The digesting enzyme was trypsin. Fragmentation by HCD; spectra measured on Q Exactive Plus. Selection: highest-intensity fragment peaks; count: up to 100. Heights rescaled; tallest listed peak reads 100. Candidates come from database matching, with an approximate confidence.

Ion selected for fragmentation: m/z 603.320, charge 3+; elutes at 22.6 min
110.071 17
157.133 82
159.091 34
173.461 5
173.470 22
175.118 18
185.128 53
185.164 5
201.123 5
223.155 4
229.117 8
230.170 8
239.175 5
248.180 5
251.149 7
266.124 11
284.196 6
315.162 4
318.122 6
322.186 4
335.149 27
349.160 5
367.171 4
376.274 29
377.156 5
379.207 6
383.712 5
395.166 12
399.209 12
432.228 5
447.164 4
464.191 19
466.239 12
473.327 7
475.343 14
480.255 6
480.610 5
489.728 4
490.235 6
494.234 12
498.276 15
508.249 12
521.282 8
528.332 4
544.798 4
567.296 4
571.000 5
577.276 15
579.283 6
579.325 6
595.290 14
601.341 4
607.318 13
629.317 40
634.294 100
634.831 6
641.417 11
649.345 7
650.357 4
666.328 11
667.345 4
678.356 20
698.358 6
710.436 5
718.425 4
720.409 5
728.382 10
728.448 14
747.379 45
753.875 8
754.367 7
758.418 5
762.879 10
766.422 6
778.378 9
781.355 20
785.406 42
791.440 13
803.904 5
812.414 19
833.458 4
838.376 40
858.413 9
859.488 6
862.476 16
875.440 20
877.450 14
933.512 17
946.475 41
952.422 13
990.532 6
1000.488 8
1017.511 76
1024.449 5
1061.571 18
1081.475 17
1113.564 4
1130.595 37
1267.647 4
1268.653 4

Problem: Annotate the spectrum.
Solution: 175.12 y(1) +R, 335.15 y(2) +C(+57.02), 464.19 y(3) +E, 577.28 y(4) +L, 634.29 y(5) +G, 747.38 y(6) +L, 875.44 y(7) +Q, 946.48 y(8) +A, 1017.51 y(9) +A, 1130.60 y(10) +L, 1267.65 y(11) +H, 698.36 y(13)++ +GA, 762.88 y(14)++ +E, 812.41 y(15)++ +V, 185.13 b(2) +AL, 284.20 b(3) +V, 678.36 b(7), 791.44 b(8) +L, 862.48 b(9) +A, 933.51 b(10) +A, 1061.57 b(11) +Q, 318.12 y(2)-NH3, 447.16 y(3)-NH3, 858.41 y(7)-NH3, 1000.49 y(9)-NH3, 1113.56 y(10)-NH3, 753.88 y(14)-H2O++, 754.37 y(14)-NH3++, 803.90 y(15)-NH3++, 157.13 a(2), 650.36 a(7), 201.12 internal-VE-CO, 223.16 internal-HL-CO, 229.12 internal-VE, 251.15 internal-HL, 266.12 internal-GAH, 322.19 internal-AHL, 379.21 internal-GAHL, 395.17 internal-EGAH, 110.07 immonium H, 1268.65 y(11) iso1

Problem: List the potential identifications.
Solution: ALVEGAHLAAQLGLEC(+57.02)R
Estimated confidence: 0.99
Also possible: -

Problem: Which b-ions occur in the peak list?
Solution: b2, b3, b7, b8, b9, b10 and b11.